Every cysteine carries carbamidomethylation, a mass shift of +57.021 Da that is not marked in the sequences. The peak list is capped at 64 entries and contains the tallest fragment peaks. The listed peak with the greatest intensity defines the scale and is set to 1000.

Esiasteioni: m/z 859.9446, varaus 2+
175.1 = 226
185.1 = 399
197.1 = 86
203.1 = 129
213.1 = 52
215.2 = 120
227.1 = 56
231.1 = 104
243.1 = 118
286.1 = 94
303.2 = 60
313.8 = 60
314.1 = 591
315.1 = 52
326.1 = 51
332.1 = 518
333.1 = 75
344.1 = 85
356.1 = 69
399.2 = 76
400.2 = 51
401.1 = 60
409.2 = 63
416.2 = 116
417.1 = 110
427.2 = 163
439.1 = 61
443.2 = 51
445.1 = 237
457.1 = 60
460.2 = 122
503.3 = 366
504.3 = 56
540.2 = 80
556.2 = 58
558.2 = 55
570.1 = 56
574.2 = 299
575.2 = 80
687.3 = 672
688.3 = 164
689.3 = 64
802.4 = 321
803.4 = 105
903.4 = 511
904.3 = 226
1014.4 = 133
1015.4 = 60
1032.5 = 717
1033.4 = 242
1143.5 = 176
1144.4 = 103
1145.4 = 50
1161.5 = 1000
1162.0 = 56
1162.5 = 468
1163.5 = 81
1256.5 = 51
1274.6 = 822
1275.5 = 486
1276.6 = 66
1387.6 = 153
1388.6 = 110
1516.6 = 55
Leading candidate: TTEILEETDLASLQR 99%
PTMs: none
Mass error: +0.7 ppm
Explained intensity: 78%
Fragment annotation:
175.1  y1 or a2
185.1  b2-H2O
203.1  b2
286.1  y2-NH3
303.2  y2
314.1  b3-H2O
332.1  b3
399.2  y3-NH3
416.2  y3
427.2  b4-H2O
443.2  y8-H2O²⁺
445.1  b4
503.3  y4
504.3  y4+i
540.2  b5-H2O
556.2  y5-H2O
558.2  b5
574.2  y5
575.2  y5+i
687.3  y6 or b6
802.4  y7
803.4  y7+i
903.4  y8
904.3  y8+i
1014.4  b9-H2O or y9-H2O
1032.5  y9
1033.4  y9+i
1143.5  y10-H2O
1145.4  b10
1161.5  y10
1256.5  y11-H2O
1274.6  y11
1275.5  y11+i
1387.6  y12
1388.6  y12+i

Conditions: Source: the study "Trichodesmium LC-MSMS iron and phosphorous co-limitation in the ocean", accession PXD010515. Sample origin: Trichodesmium erythraeum IMS101. Sample conditions: strain: IMS101. Cleaved with trypsin. Run on Orbitrap Fusion. The fragment scans are low resolution (about ±0.5 m/z).